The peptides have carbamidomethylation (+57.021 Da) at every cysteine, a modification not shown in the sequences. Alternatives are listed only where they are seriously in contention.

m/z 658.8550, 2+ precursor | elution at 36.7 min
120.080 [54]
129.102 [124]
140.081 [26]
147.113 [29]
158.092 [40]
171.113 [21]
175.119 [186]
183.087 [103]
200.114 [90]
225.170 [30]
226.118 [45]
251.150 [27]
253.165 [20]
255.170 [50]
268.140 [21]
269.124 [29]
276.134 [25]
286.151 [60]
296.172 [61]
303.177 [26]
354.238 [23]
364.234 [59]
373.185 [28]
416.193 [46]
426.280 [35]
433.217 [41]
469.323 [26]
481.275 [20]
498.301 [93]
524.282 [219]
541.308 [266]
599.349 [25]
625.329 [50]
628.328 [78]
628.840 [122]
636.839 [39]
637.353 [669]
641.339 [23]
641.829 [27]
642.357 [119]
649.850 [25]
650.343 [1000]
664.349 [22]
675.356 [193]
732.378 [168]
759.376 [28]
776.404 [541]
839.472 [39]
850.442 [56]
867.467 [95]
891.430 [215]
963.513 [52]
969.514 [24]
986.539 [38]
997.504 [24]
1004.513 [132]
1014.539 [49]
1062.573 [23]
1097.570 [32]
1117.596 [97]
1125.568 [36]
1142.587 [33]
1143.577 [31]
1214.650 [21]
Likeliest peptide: (+43.01)-RIIDTPQFQR (confidence 0.99)
Molecular formula: C57H93N19O17; Calculated mass: 1315.6997 Da; Error: -3.2 ppm; Bond coverage: 8 of 9; Protein match: Deoxynucleoside triphosphate triphosphohydrolase SAMHD1 (SAMHD1, Q9Y3Z3); Location: 134-143; Precursor neutral mass: 1315.695 Da
Peak identities: y1+ = 175.119, y2+ = 303.177, y5+ = 675.356, y6+ = 776.404, y7+ = 891.430, y8+ = 1004.513, y9+ = 1117.596, b1+ = 200.114, b3+ = 426.280, b4+ = 541.308, b5+ = 642.357, b7+ = 867.467, b8+ = 1014.539, b9+ = 1142.587, y1-NH3+ = 158.092, y2-NH3+ = 286.151, y3-NH3+ = 433.217, y6-NH3+ = 759.376, b2-NH3+ = 296.172, b4-NH3+ = 524.282, b5-NH3+ = 625.329, b7-NH3+ = 850.442, b8-NH3+ = 997.504, b9-NH3+ = 1125.568, a7+ = 839.472, a8+ = 986.539, precursor-H2O++ = 649.850, precursor-NH3++ = 650.343, internal PQ = 226.118, internal QF = 276.134, internal PQF = 373.185, imm(F) = 120.080

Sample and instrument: The sample analysed here came from Homo sapiens. Conditions of this sample: clinical group: histologically normal; time: adult; material: natural killer cells; extract: basic reversed-phase peptide fractionation; method: basic reversed-phase fractionation, LTQ Orbitrap Elite; fraction: 10. Precursors were fragmented using HCD.